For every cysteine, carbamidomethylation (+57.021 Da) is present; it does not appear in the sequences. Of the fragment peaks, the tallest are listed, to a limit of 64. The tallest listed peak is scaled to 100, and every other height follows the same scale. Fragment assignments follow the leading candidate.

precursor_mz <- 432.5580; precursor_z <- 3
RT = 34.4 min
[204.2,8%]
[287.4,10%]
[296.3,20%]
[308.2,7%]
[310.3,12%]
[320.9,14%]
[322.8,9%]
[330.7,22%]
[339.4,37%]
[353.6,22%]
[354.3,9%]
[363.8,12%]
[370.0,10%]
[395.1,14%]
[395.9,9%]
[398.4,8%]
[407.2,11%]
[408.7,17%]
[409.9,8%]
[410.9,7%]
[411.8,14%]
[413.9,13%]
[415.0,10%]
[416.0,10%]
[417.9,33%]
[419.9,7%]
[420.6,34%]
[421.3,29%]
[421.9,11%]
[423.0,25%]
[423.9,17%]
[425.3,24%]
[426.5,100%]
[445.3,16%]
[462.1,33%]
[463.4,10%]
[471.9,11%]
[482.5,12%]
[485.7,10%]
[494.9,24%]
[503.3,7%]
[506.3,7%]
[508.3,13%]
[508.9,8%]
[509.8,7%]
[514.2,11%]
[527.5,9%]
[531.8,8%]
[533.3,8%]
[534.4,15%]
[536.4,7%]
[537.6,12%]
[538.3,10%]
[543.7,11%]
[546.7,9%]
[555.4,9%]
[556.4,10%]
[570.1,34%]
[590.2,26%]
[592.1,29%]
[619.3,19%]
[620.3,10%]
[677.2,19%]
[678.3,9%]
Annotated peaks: 204.2 = y2; 308.2 = b3; 310.3 = b6(2+); 339.4 = y6(2+); 417.9 = b8(2+); 426.5 = prec-18(3+); 462.1 = y4; 494.9 = y9(2+); 506.3 = b5; 546.7 = b10(2+); 590.2 = y5; 592.1 = y11(2+); 619.3 = b6; 620.3 = b6 M+1; 677.2 = y6; 678.3 = y6 M+1
ID: LGHPTLSQEEGK, probability 0.99
Mods: none
Elemental formula: C55H90N16O20
Calculated monoisotopic mass: 1294.6517 Da
Bond coverage: 7 of 11
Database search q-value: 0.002
Protein match: Liprin-alpha-4 (Ppfia4, Q91Z80)
Residues: 573-584
Residues the ladder does not order: G2-H3, P4-T5, G11-K12

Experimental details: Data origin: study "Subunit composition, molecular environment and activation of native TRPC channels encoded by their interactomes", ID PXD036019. Species in the dataset: Mus musculus and Rattus norvegicus. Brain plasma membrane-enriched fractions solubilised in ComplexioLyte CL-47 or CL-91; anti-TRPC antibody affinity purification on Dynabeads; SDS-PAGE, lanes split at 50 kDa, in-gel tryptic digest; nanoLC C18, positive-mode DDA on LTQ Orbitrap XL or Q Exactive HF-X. Protease for the digest: trypsin. Expect fragment mass errors of up to 0.5 m/z.